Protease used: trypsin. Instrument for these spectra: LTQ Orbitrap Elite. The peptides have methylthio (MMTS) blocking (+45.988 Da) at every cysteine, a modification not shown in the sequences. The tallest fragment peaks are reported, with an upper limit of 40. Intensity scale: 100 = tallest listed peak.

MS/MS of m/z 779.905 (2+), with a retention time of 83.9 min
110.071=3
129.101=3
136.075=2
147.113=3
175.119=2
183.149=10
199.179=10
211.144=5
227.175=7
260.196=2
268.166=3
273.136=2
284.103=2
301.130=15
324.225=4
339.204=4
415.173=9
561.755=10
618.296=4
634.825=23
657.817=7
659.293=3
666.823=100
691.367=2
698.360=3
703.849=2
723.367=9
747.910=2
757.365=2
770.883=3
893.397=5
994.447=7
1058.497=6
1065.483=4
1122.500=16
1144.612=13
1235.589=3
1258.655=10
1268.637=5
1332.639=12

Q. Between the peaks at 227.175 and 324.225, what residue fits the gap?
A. A gap of 97.050 fits proline (P), residue mass 97.053.

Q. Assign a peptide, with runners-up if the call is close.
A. ILPIGATSFHEAM[+15.9949]R
P(correct): 0.95

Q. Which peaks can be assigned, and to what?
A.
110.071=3 [imm H]
129.101=3 [n/a]
136.075=2 [n/a]
147.113=3 [n/a]
175.119=2 [y1]
183.149=10 [LP-CO internal]
199.179=10 [a2]
211.144=5 [LP internal]
227.175=7 [b2]
260.196=2 [n/a]
268.166=3 [PIG internal]
273.136=2 [n/a]
284.103=2 [n/a]
301.130=15 [n/a]
324.225=4 [b3]
339.204=4 [PIGA internal]
415.173=9 [n/a]
561.755=10 [y10 2+]
618.296=4 [y11 2+]
634.825=23 [y12-CH4SO 2+]
657.817=7 [y12-H2O 2+]
659.293=3 [y5]
666.823=100 [y12 2+]
691.367=2 [y13-CH4SO 2+]
698.360=3 [n/a]
703.849=2 [n/a]
723.367=9 [y13 2+]
747.910=2 [precursor-CH4SO 2+]
757.365=2 [n/a]
770.883=3 [n/a]
893.397=5 [y7]
994.447=7 [y8]
1058.497=6 [y10-CH4SO]
1065.483=4 [y9]
1122.500=16 [y10]
1144.612=13 [n/a]
1235.589=3 [y11]
1258.655=10 [n/a]
1268.637=5 [y12-CH4SO]
1332.639=12 [y12]

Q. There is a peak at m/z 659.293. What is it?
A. At m/z 659.293: y5, corresponding to the last 5 residues (HEAMR), charge 1+.

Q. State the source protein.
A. Enolase (HPBE_LOCUS19274, A0A183GB30), residues 170 to 183.